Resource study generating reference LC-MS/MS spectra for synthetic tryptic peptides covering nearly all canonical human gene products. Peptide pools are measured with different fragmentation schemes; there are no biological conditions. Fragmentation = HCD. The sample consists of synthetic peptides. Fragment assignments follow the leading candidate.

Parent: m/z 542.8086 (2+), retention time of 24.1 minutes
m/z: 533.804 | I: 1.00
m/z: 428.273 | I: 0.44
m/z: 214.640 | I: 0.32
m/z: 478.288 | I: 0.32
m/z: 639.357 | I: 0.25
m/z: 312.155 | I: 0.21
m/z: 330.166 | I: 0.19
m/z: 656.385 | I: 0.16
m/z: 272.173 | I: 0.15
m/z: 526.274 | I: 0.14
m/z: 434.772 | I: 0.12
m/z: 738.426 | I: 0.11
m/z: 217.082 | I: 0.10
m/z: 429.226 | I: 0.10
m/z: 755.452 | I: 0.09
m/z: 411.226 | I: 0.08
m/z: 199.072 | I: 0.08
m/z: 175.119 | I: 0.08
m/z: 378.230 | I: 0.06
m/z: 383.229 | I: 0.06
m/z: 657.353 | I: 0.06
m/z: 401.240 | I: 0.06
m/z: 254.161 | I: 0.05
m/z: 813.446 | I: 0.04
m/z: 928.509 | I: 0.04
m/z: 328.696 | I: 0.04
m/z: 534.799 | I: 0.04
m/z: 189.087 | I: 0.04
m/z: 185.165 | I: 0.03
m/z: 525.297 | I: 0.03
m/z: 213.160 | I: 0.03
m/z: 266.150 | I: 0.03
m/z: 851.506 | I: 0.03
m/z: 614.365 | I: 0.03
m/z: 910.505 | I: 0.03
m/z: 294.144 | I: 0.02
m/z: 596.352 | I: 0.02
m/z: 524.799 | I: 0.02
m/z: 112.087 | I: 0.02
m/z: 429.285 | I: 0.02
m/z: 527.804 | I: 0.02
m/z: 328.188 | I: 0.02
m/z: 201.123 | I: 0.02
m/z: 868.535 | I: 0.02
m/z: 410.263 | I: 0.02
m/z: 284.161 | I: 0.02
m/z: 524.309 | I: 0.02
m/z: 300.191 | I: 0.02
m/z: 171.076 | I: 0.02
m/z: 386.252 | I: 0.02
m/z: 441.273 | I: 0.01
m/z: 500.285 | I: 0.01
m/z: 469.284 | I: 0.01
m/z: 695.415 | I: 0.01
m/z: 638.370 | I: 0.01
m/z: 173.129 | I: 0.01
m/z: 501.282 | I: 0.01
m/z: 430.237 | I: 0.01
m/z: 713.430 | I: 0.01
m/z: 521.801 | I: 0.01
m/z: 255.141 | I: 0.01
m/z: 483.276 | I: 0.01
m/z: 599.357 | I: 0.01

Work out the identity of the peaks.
[(175.119, "y1 +R"), (272.173, "y2 +P"), (428.273, "y3 +R"), (656.385, "y5 +ID"), (328.696, "y5^2"), (755.452, "y6 +V"), (378.230, "y6^2"), (868.535, "y7 +L"), (434.772, "y7^2"), (478.288, "y8^2 +S"), (217.082, "b2 +ES"), (330.166, "b3 +L"), (813.446, "b7"), (910.505, "b8 +P"), (254.161, "y2-H2O"), (410.263, "y3-H2O"), (526.274, "y4-NH3"), (638.370, "y5-H2O"), (639.357, "y5-NH3"), (738.426, "y6-NH3"), (851.506, "y7-NH3"), (469.284, "y8-H2O^2"), (199.072, "b2-H2O"), (312.155, "b3-H2O"), (411.226, "b4-H2O"), (524.309, "b5-H2O"), (189.087, "a2"), (533.804, "precursor-H2O^2"), (173.129, "internal SL-CO"), (185.165, "internal LV-CO"), (201.123, "internal SL"), (213.160, "internal LV"), (300.191, "internal SLV"), (328.188, "internal VID"), (441.273, "internal LVID"), (112.087, "imm R-NH3")]

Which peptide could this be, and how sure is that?
ESLVIDRPR (very strong, 99%)

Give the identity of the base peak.
It is precursor-H2O^2 at m/z 533.804: the whole peptide after loss of water.

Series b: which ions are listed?
b2, b3, b7 and b8.

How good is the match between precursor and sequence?
m/z (calc) = 542.8091; error = -0.9 ppm.

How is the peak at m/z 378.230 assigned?
m/z 378.230 is y6^2: the last 6 residues (VIDRPR), charge 2+.